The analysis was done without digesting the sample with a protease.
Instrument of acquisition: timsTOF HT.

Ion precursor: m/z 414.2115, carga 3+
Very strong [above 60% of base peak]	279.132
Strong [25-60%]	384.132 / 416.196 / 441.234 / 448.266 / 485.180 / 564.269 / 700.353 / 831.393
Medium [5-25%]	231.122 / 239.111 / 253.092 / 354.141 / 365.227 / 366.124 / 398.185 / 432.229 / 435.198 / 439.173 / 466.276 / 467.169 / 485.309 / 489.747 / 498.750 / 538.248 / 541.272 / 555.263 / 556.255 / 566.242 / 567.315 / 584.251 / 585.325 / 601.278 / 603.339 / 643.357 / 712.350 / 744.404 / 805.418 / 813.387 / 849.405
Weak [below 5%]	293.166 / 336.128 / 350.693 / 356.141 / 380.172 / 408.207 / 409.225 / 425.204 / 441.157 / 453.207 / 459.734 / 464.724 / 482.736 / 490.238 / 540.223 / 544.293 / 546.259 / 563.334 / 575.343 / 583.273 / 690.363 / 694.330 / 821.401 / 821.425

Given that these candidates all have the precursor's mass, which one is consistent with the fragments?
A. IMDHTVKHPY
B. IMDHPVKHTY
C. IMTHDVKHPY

IMDHTVKHPY, candidate A.

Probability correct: 99%
Peak annotations: y2 at 279.132, internal DHT-H2O at 336.128, internal DHT at 354.141, internal VKH at 365.227, internal MDH at 384.132, y3-H2O at 398.185, parent-H2O³⁺ at 408.207, y3 at 416.196, y7-H2O²⁺ at 432.229, y7²⁺ at 441.234, internal DHTV at 453.207, internal HTVK at 466.276, internal MDHT at 485.180, y8-H2O²⁺ at 489.747, y8-NH3²⁺ at 490.238, y8²⁺ at 498.750, y4 at 544.293, y9-H2O²⁺ at 555.263, y9²⁺ at 564.269, y5 at 643.357, y6 at 744.404